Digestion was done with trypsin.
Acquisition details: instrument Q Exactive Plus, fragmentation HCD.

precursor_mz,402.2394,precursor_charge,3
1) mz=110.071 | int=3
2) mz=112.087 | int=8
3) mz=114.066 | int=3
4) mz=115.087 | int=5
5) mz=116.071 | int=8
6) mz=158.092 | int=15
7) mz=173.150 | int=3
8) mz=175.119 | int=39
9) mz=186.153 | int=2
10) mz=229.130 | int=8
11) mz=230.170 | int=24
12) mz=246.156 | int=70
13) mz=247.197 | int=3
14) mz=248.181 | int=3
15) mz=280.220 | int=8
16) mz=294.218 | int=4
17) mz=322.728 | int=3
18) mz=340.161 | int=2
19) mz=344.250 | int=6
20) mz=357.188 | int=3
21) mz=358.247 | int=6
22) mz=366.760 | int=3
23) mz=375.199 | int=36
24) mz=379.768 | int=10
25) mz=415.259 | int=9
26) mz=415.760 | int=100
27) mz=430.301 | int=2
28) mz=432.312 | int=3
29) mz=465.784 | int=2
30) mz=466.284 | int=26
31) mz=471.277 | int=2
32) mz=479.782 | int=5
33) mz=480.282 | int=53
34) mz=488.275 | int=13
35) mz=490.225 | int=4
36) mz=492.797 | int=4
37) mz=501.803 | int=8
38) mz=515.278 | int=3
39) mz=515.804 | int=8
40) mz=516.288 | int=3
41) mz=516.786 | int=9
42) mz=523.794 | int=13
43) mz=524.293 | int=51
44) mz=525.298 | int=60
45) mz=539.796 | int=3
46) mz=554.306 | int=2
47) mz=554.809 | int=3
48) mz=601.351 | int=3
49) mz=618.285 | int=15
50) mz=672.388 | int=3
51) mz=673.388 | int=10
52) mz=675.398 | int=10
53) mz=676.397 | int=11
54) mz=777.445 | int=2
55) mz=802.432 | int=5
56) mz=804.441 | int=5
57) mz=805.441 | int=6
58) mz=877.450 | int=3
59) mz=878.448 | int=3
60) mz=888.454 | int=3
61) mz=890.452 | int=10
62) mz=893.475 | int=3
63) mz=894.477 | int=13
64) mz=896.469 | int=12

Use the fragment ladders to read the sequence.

The 3+ precursor at m/z 402.2394 corresponds to a neutral mass of 1203.696 Da.

y series | from C-terminus | start H2O + H+ (19.018):
y1 175.119: +156.101 = R
y2 246.156: +71.037 = A
y3 375.199: +129.043 = E
y4 490.225: +115.026 = D
y? 618.285: +128.060 = maybe Q, or A + G; order not shown
Remainder from the last y ion to MH+: 586.42 = K(+229.16) with the terminal +229.16

Partial sequence: (tmt)-K(tmt)<128.060>DEAR.

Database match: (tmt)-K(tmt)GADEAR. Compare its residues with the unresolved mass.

GA weighs 128.059, for the gap of 128.060.
The whole peptide comes to 1203.698 Da, against 1203.696 measured.

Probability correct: 99%
Annotation:
112.09,imm(R-NH3)
158.09,y1-NH3
175.12,y1
229.13,y2-NH3
230.17,whole tag
246.16,y2
294.22,b1++
322.73,b2++
357.19,y3-H2O
358.25,b3++
375.20,y3
415.76,b4++
471.28,b5-H2O++
480.28,b5++
490.23,y4
515.80,b6++
618.29,y6